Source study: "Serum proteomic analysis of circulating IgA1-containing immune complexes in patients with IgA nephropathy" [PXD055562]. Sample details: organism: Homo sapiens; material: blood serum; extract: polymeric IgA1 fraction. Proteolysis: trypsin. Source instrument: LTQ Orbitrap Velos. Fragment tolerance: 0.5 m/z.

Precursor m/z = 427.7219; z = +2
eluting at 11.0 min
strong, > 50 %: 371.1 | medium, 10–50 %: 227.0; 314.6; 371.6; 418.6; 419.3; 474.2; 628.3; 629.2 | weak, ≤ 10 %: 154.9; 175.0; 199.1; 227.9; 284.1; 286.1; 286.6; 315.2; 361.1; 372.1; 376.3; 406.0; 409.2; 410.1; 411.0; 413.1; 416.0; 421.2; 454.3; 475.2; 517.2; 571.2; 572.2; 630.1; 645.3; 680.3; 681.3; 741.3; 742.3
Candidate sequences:
* PEGLEGPR [0.45]
* EPGPTTPR [0.15]
Precursor neutral mass: 853.429 Da
Explained peaks (first sequence): 628.3 = y6, 314.6 = y6^2, 418.6 = precursor-H2O^2, 629.2 = y6 M+1, 227.0 = b2, 571.2 = y5, 199.1 = a2, 680.3 = b7, 572.2 = y5 M+1, 284.1 = b3, 175.0 = y1, 681.3 = b7 M+1, 286.1 = y5^2